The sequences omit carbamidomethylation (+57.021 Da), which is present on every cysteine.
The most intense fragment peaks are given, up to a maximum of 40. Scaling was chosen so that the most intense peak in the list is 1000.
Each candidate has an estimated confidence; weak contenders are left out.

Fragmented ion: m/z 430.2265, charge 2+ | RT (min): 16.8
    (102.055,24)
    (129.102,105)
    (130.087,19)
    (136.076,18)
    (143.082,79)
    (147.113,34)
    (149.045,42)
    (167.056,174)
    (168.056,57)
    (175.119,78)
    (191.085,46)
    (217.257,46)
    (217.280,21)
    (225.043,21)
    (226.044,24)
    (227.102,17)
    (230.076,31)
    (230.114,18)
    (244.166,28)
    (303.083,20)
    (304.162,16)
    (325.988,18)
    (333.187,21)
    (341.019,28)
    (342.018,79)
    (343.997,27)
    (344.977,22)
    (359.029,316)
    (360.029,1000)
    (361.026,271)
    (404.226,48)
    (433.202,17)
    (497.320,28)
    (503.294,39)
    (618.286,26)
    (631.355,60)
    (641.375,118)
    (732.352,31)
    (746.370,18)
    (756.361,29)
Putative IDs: {"SMGSPRPK": 0.90}
Molecular formula: C35H62N12O11S; Explained intensity: 12%; Bonds covered: 4 of 7; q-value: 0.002; Protein: Beta-adducin (ADD2, P35612); Protein's organism: Homo sapiens; Order taken from the database: S1-M2, G3-S4, P5-R6
Peak annotations:
y6 641.375
y1-H2O 129.102
a2 191.085
y1 147.113
y2 244.166
y4 497.320
y1-NH3 130.087

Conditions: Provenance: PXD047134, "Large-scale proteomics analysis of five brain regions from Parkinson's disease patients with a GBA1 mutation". The sample was obtained from Homo sapiens. The protein sample was treated with trypsin for digestion. The measurements used Q Exactive HF as the mass spectrometer and HCD for fragmentation.